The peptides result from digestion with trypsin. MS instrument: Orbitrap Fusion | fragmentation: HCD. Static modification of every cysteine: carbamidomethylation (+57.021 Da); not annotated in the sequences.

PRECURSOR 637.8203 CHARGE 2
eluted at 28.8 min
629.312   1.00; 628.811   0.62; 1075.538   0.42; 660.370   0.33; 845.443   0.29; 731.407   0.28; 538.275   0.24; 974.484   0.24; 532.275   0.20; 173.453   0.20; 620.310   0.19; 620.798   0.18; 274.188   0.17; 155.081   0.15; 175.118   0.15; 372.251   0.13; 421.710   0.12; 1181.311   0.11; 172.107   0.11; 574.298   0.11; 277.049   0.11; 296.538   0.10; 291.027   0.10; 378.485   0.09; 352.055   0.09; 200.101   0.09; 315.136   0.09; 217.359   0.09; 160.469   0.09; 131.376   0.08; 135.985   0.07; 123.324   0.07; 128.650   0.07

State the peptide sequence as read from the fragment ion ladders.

The precursor m/z of 637.8203 at charge 2+ translates to a neutral mass of 1273.626 Da.

From the C-terminus, the y series, with water plus one proton (19.018) as its origin:
y1 175.118: +156.100 = R
y2 274.188: +99.070 = V
y4 532.275: +258.087 = maybe E + E
y5 660.370: +128.095 = K
y6 731.407: +71.037 = A
y7 845.443: +114.036 = N
y8 974.484: +129.041 = E
y9 1075.538: +101.054 = T
MH+ minus the last y ion: 199.10 = a mass that would fit A + Q

Together the steps give [199.10]TENAK[258.087]VR, with each open stretch written as its mass.

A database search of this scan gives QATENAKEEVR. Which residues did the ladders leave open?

The gap of 199.10 is QA, calculated 199.096.
The gap of 258.087 is EE, calculated 258.085.
The whole peptide comes to 1273.626 Da, against 1273.626 measured.

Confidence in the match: 0.99
Peaks accounted for: 175.118 y1, 274.188 y2, 532.275 y4, 660.370 y5, 731.407 y6, 845.443 y7, 974.484 y8, 1075.538 y9, 538.275 y9²⁺, 200.101 b2, 172.107 a2, 628.811 precursor-H2O²⁺, 629.312 precursor-NH3²⁺